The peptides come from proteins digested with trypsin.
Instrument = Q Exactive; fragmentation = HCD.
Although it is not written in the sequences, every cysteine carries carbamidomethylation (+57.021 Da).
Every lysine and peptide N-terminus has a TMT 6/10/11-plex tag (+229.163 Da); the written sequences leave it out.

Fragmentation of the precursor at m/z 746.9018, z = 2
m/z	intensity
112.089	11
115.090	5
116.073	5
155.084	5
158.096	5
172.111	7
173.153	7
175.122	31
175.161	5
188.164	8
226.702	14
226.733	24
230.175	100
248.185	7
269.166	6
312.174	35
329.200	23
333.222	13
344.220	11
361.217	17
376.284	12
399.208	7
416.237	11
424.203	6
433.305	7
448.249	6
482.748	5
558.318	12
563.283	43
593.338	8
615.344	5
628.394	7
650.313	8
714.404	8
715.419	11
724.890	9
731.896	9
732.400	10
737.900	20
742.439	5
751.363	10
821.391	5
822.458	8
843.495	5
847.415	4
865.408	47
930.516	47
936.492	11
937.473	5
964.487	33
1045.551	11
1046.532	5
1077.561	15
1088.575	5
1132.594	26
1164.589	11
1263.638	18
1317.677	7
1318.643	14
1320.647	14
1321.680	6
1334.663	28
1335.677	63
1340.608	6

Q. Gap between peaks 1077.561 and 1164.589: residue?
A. The observed gap, 87.028, agrees with the residue mass of serine (S), 87.032.

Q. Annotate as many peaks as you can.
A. y1 (175.122); y3 (329.200); y4 (416.237); y6 (628.394); y7 (742.439); y8 (843.495); y9 (930.516); y10 (1045.551); y11 (1132.594); b1 (361.217); b2 (448.249); b3 (563.283); b4 (650.313); b5 (751.363); b6 (865.408); b7 (964.487); b8 (1077.561); b9 (1164.589); b11 (1318.643); y1-NH3 (158.096); y3-NH3 (312.174); y4-NH3 (399.208); b6-H2O (847.415); a1 (333.222); a7 (936.492); precursor-H2O²⁺ (737.900); PG internal (155.084); R-NH3 immonium (112.089); whole tag (230.175)

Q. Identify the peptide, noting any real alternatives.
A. MSDSTNVLSPGR
Probability correct: 99%

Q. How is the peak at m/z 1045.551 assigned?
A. The peak at m/z 1045.551 is y10: the last 10 residues (DSTNVLSPGR), charge 1+.

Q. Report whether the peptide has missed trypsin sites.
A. It has none.

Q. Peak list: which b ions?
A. b1, b2, b3, b4, b5, b6, b7, b8, b9 and b11.